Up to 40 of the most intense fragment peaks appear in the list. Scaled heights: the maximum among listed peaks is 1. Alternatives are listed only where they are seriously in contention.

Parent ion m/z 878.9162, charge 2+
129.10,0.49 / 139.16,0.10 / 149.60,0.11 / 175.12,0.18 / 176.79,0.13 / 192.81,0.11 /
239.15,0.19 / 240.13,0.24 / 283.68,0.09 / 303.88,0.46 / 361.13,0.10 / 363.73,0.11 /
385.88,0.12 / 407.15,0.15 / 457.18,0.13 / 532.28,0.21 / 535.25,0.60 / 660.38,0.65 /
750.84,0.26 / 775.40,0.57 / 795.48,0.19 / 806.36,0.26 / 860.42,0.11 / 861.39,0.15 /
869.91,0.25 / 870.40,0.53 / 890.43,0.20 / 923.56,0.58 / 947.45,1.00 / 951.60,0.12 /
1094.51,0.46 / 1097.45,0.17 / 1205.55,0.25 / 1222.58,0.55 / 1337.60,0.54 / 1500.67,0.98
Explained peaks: 947.45: y9, 1500.67: y13, 660.38: y6, 535.25: b4, 775.40: y7, 1222.58: y11, 1337.60: y12, 870.40: precursor-NH3 2+, 1094.51: y10, 750.84: y13 2+, 806.36: y14-NH3 2+, 869.91: precursor-H2O 2+, 1205.55: y11-NH3, 240.13: b2-NH3, 532.28: y5, 890.43: y8, 239.15: b2-H2O, 175.12: y1, 1097.45: b9, 407.15: int QYD
Top hit: KQYDQFGDDKSQAAR, probability 0.99
PTMs: none; Calculated mass: 1755.8176 Da; Mass error: +0.1 ppm; Matched intensity: 73%; Bonds covered: 10 of 14; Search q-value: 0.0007; From protein: DnaJ homolog subfamily B member 12 (DNAJB12, Q9NXW2); Observed mass: 1755.818 Da

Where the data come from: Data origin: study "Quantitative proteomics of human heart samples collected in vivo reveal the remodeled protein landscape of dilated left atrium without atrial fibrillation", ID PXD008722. Sample organism: Homo sapiens. Conditions of this sample: material: right atrium biopsy; clinical group: mitral valve regurgitation; fraction: 1. Peptides were produced with trypsin as the protease. Spectra were acquired by HCD fragmentation; the instrument was Q Exactive.